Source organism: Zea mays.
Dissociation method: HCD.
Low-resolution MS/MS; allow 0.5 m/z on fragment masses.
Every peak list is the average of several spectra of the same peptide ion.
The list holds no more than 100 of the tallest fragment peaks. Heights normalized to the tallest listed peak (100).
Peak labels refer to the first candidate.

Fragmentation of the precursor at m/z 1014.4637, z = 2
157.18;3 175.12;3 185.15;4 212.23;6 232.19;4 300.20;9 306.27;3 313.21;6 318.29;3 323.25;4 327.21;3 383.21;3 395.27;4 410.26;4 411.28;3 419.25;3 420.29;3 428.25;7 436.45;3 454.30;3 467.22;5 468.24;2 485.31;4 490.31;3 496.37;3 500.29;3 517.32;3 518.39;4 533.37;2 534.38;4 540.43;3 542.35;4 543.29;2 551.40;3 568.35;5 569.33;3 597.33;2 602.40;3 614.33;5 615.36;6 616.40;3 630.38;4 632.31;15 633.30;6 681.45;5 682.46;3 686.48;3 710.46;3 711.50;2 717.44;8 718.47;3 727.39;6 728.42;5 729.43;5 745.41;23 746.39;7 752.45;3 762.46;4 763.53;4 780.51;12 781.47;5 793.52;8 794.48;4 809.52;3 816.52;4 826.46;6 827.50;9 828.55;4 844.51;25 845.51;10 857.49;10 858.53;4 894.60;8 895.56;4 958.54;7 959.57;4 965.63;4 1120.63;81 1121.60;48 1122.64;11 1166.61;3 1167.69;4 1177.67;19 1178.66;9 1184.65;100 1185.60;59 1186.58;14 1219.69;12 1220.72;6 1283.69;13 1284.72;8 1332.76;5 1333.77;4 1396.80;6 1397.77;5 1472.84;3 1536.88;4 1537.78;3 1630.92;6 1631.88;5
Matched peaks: 175.12 = y1 | 232.19 = y2 | 395.27 = y3 | 542.35 = y4 | 857.49 = y7 | 958.54 = y8 | 1184.65 = y10 | 1283.69 = y11 | 1396.80 = y12 | 327.21 = b3 | 428.25 = b4 | 485.31 = b5 | 632.31 = b6 | 745.41 = b7 | 844.51 = b8 | 157.18 = y1-H2O | 1166.61 = y10-H2O | 1167.69 = y10-NH3 | 410.26 = b4-H2O | 467.22 = b5-H2O | 614.33 = b6-H2O | 615.36 = b6-NH3 | 727.39 = b7-H2O | 826.46 = b8-H2O | 827.50 = b8-NH3 | 185.15 = a2 | 717.44 = a7 | 816.52 = a8 | 616.40 = b6-NH3 13C | 633.30 = b6 13C | 746.39 = b7 13C | 828.55 = b8-NH3 13C | 845.51 = b8 13C | 858.53 = y7 13C | 959.57 = y8 13C | 1185.60 = y10 13C | 1284.72 = y11 13C | 1397.77 = y12 13C
Peptide: DPNTGM(+15.99)LVPETPSMFYGR
Reliability: 0.99
Monoisotopic mass: 2026.9128 Da
Intensity explained: 49%
Cleavages seen: 12 of 17